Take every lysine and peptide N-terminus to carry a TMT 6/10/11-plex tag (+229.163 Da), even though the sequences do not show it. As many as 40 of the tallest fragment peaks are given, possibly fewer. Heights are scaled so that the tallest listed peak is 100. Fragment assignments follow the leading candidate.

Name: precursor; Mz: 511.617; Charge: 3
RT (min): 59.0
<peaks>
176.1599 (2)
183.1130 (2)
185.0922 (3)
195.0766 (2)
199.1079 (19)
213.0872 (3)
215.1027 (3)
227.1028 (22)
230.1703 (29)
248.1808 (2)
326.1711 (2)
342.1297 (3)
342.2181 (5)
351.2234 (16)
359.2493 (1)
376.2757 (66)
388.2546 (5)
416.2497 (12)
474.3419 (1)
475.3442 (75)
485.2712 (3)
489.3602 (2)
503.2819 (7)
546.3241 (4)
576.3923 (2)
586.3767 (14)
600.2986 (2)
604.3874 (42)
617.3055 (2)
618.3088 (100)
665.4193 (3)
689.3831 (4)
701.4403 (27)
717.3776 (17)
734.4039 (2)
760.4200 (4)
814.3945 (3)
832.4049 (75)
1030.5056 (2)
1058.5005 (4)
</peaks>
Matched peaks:
ion	m/z
y(1) +K	376.28
y(2) +V	475.34
y(3) +E	604.39
y(4) +P	701.44
y(4)^2+	351.22
b(1) +W	416.25
b(2) +S	503.28
b(3) +D	618.31
b(4) +V	717.38
b(5) +D	832.40
b(7) +PE	1058.50
y(1)-17	359.25
y(3)-18	586.38
y(4)-18^2+	342.22
b(2)-18	485.27
b(3)-18	600.30
b(5)-18	814.39
a(1)	388.25
a(4)	689.38
a(7)	1030.51
int. DP-28	185.09
int. PE-28	199.11
int. DP	213.09
int. DV	215.10
int. PE	227.10
int. PEV	326.17
int. DPE	342.13
whole tag	230.17
Call: WSDVDPEVK
Confidence in the match: very strong
Alternatives: none
Modified residues: only the fixed ones | Matched intensity: 95% | Precursor neutral mass: 1531.829 Da | Stretches of unproven order: none

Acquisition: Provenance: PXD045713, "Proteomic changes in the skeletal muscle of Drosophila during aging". Sample source (organism): Drosophila melanogaster. Experimental condition: run type: fraction series; strain: w1118; material: thorax (skeletal muscle), male; mixed conditions: age 1 week and 8 weeks; fraction: 11. Peptides were generated by digestion with trypsin. Fragmentation: HCD; instrument: Orbitrap Fusion.